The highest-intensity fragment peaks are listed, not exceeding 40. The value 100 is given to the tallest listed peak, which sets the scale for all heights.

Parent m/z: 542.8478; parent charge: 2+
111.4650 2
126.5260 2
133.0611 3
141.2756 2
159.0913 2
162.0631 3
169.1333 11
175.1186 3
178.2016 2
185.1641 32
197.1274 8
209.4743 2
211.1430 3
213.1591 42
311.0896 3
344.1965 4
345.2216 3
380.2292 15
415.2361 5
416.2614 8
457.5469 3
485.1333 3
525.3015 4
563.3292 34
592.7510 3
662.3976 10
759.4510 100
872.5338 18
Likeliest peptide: VLLPVFALGR
Conf.: 99%
Next best: none found
Mods: none; Molecular formula: C53H89N13O11; Calculated monoisotopic mass: 1083.6805 Da; Bond coverage: 7 of 9; Protein: Endoribonuclease YSH1 (YSH1, Q06224); Residues: 241-250; Measured neutral mass: 1083.681 Da
Labelled peaks: internal PV-CO at 169.1333, y1 at 175.1186, a2 at 185.1641, internal PV at 197.1274, internal LP at 211.1430, b2 at 213.1591, internal PVF at 344.1965, y3 at 345.2216, y7(2+) at 380.2292, internal PVFA at 415.2361, y4 at 416.2614, y5 at 563.3292, y6 at 662.3976, y7 at 759.4510, y8 at 872.5338

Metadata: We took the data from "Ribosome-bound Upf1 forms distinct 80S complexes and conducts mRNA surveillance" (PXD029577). Source species: Saccharomyces cerevisiae. Sample conditions: method: Orbitrap Fusion Lumos, C-terminal FLAG tag dataset. The digesting enzyme was trypsin.